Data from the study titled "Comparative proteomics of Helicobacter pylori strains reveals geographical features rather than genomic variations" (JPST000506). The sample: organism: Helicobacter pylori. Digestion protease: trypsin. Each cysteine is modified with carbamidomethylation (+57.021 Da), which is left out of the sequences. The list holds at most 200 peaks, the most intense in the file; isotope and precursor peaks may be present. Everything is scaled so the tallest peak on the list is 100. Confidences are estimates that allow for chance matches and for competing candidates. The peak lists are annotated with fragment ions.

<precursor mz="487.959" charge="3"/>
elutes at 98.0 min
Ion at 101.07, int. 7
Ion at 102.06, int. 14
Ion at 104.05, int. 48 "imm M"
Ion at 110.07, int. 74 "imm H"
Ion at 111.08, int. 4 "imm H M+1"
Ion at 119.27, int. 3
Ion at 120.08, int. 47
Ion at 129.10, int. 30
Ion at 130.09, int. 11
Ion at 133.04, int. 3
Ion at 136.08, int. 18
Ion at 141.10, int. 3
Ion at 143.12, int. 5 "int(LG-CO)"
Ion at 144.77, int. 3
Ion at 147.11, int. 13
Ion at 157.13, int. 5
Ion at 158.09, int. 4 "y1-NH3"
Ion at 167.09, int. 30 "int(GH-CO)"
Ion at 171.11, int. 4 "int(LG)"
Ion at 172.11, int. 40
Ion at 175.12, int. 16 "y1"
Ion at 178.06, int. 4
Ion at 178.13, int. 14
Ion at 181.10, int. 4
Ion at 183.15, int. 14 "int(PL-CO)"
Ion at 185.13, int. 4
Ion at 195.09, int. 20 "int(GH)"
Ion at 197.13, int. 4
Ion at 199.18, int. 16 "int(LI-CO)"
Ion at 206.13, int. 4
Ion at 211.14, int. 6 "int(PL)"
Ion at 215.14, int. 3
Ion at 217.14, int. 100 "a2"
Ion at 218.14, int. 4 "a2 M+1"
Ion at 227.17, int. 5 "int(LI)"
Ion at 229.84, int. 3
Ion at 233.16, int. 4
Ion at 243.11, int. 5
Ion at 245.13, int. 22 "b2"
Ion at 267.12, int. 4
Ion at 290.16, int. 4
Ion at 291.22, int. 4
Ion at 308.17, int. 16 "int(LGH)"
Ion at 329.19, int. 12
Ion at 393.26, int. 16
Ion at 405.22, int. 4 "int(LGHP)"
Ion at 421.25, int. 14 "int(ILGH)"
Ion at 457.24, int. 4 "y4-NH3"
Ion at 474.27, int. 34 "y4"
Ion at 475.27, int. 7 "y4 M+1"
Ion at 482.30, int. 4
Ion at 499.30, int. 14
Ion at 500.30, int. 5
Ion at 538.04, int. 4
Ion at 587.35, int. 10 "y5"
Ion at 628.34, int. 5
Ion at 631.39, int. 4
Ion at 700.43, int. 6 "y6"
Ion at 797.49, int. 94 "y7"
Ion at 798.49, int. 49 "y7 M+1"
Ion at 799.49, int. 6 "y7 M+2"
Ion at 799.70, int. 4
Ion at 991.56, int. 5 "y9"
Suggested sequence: MLILGHPLIPTTR
Match probability: 0.99
Next best: none found
Theoretical neutral mass: 1460.8537 Da | Backbone bonds with an ion: 7 of 12 | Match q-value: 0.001 | Source protein: Uncharacterized protein (F7218_01400, A0A7K1NYW7) | Protein positions: 1-13 | Organism: Helicobacter pylori | Residues the ladder does not order: M1-L2, G5-H6, P10-T12